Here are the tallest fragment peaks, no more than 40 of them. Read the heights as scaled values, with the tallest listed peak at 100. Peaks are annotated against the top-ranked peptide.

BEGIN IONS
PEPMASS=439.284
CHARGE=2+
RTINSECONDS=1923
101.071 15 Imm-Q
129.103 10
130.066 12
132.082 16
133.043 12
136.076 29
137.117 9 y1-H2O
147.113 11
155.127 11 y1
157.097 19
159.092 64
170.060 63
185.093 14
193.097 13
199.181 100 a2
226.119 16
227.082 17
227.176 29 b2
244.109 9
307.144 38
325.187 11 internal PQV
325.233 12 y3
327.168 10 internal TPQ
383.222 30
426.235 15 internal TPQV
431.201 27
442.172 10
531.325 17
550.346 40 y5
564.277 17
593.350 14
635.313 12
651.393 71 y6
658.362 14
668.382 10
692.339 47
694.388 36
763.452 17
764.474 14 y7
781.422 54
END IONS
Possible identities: {"LITPQVAK[Label:13C(6)15N(2)]": "99%"}
Mods: a heavy SILAC label on K8
Molecular formula: C34[13C]6H72N8[15N]2O11
Calculated mass: 876.5524 Da
Intensity explained: 34%
Backbone bonds with an ion: 5 of 7
Residues the ladder does not order: P4-Q5, V6-A7

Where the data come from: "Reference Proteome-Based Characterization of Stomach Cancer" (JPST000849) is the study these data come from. In terms of species, the sample is from Homo sapiens. The sample: strain: MKN-74; material: cells; health: stomach cancer; fraction: fraction 7. The peptides result from digestion with trypsin. Fragmentation by HCD; spectra measured on Q Exactive.